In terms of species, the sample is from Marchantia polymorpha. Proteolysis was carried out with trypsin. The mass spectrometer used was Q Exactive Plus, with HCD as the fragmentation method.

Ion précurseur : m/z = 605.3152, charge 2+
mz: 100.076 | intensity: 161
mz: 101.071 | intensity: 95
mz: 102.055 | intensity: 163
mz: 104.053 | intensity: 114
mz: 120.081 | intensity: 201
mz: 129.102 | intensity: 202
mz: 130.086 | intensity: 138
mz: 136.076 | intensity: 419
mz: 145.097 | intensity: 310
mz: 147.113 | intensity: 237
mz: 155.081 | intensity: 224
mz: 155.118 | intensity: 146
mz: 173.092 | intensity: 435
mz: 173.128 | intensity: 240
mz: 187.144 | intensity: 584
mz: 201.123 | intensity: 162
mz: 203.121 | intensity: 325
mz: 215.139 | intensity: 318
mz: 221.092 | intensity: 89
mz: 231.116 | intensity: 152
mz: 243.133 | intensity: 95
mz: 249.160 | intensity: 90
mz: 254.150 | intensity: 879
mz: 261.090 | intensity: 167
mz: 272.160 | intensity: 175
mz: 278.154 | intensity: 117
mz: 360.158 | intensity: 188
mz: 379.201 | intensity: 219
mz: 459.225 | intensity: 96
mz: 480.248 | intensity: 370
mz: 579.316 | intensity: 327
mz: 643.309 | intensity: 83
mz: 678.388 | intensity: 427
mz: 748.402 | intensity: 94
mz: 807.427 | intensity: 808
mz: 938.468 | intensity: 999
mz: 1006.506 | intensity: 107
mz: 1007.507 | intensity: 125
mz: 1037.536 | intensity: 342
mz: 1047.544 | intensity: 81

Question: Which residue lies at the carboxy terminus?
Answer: That is lysine (K).

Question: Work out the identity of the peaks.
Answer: 147.11 = y1+ +K; 278.15 = y2+ +M; 379.20 = y3+ +T; 480.25 = y4+ +T; 579.32 = y5+ +V; 678.39 = y6+ +V; 807.43 = y7+ +E; 938.47 = y8+ +M; 1037.54 = y9+ +V; 173.09 = b2+ +AT; 272.16 = b3+ +V; 129.10 = y1-H2O+; 130.09 = y1-NH3+; 155.08 = b2-H2O+; 254.15 = b3-H2O+; 145.10 = a2+; 173.13 = internal-TV-CO; 201.12 = internal-TV; 203.12 = internal-VM-CO; 231.12 = internal-VM; 261.09 = internal-ME; 360.16 = internal-VME; 459.23 = internal-VMEV; 102.06 = immonium E; 104.05 = immonium M

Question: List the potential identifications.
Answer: ATVMEVVTTMK (0.99)